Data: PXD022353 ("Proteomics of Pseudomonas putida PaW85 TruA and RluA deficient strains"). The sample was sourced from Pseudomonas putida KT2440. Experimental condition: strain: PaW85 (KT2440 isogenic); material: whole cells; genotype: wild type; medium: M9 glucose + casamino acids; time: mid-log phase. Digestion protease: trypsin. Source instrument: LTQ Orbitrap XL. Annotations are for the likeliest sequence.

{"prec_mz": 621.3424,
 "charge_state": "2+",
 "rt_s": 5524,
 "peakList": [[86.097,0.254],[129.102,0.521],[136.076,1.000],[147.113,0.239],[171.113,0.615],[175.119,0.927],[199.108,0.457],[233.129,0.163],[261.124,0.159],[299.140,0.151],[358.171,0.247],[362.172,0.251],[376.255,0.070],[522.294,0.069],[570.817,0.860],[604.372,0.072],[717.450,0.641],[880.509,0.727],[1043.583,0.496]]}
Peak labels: 147.113 y(1) +K; 376.255 y(3) +KT; 604.372 y(5) +ID; 717.450 y(6) +L; 880.509 y(7) +Y; 1043.583 y(8) +Y; 522.294 y(8)^2; 570.817 y(9)^2 +P; 199.108 b(2) +TP; 362.172 b(3) +Y; 129.102 y(1)-H2O; 171.113 a(2); 233.129 internal PY-CO; 261.124 internal PY; 86.097 imm L/I; 136.076 imm Y
Peptide: TPYYLIDKTK
Posterior probability: 99%
Mass error: -0.1 ppm
Intensity explained: 83%
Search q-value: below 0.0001
Protein: Carboxynorspermidine/carboxyspermidine decarboxylase (nspC, Q88IS0)
Residues whose order the peaks leave open: I6-D7, K8-T9